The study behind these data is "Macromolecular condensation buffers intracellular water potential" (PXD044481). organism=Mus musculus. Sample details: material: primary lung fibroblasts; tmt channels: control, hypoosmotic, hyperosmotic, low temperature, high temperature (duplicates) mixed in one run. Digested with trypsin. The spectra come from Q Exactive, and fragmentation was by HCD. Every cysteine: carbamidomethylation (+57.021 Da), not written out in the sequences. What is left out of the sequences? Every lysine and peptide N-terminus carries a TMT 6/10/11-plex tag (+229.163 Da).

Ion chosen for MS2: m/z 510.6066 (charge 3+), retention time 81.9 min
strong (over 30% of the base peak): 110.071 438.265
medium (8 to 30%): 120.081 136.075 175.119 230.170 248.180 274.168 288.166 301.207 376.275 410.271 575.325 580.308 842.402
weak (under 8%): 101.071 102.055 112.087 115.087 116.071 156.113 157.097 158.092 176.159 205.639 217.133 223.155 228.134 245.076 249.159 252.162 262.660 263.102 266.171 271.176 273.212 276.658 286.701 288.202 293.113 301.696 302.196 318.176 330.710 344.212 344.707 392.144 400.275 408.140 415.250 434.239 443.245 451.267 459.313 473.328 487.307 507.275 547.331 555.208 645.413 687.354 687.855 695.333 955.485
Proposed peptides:
1) AHHIFDEYIR 99%
Error: -0.6 ppm | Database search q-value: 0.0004 | Protein match: Regulator of G-protein signaling 16 (Rgs16, P97428) | Residues whose order the peaks leave open: none
Explained peaks: 175.12: y1; 288.20: y2; 451.27: y3; 580.31: y4; 695.33: y5; 842.40: y6; 955.49: y7; 301.21: b1; 438.27: b2; 575.33: b3; 288.17: b3(2+); 344.71: b4(2+); 158.09: y1-17; 271.18: y2-17; 434.24: y3-17; 273.21: a1; 410.27: a2; 547.33: a3; 245.08: internal DE; 263.10: internal FD; 293.11: internal EY; 392.14: internal FDE; 408.14: internal DEY; 555.21: internal FDEY; 102.06: imm E; 110.07: imm H; 112.09: imm R-17; 120.08: imm F; 136.08: imm Y; 230.17: whole tag